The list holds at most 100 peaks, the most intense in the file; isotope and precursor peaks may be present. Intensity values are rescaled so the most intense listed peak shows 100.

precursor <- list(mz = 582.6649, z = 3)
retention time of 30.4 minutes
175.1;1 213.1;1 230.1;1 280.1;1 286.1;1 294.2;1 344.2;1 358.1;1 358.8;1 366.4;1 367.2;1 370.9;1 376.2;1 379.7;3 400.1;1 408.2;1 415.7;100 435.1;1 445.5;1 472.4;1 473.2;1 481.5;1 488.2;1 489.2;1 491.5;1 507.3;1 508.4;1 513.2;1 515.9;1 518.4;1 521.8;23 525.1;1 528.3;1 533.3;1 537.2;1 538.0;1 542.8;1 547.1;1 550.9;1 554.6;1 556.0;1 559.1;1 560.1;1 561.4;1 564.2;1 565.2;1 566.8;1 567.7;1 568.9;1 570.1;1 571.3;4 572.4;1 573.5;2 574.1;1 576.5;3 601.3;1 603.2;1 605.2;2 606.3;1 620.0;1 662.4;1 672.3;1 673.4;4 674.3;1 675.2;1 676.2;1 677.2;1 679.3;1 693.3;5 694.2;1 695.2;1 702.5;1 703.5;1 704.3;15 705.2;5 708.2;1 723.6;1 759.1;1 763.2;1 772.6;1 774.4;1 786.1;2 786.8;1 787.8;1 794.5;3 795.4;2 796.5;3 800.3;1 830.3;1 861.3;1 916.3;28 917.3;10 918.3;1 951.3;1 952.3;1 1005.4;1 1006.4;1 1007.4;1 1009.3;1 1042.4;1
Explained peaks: 415.7 [b3++], 521.8 [b5++], 693.3 [b8++], 704.3 [y5], 705.2 [y5 isotope], 916.3 [y7], 917.3 [y7 isotope]
Peptide: (tmt)-K(tmt)QDPDVPFWR (confidence 0.99)
Monoisotopic mass: 1744.9666 Da
Precursor error: +3.6 ppm
Intensity explained: 70%
Bonds covered: 3 of 9
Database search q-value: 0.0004
Neutral mass: 1744.973 Da
Order not shown by the fragments: K1-D3, P4-D5, V6-F8, W9-R10

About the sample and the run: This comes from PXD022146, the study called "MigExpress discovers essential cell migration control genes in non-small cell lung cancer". The sample was obtained from Homo sapiens. Sample conditions: material: cultured cells (cell lysate); medium: RPMI with 10% FBS. The protease used was trypsin. The instrument in this experiment was Orbitrap Fusion Lumos; ions were fragmented by CID. Expect fragment mass errors of up to 0.5 m/z.